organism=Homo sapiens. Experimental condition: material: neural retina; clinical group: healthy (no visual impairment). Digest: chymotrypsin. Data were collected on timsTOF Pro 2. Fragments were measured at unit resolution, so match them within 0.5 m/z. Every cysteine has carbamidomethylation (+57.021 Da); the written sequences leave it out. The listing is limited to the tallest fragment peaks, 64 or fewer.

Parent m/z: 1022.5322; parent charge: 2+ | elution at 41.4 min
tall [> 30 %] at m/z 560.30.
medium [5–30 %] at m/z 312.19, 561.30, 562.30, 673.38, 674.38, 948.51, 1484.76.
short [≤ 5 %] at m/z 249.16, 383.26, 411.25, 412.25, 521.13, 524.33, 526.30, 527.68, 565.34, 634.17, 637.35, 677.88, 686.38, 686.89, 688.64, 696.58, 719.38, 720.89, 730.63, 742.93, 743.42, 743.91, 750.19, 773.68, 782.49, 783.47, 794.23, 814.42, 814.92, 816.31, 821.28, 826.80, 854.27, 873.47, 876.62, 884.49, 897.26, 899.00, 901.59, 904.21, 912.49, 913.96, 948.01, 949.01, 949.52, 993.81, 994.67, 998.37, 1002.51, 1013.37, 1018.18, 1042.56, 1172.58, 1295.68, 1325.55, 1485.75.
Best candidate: VILAKGAEEMETVIPVDVM (prob. 90%)
Mods: none | Elemental formula: C90H154N20O29S2 | Error: -6.5 ppm | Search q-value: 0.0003 | Source protein: Parkinson disease protein 7 (PARK7, Q99497) | Residues: 8-26 | Specificity: one end was not made by the enzyme
Peak annotations: y2 249.16, y5 560.30, y5+i 561.30, b6-NH3 565.34, y6 673.38, y6+i 674.38, b8 782.49, b8+i 783.47, y8 873.47, b18²⁺ 948.51, y9 1002.51, b10 1042.56, b14 1484.76, b14+i 1485.75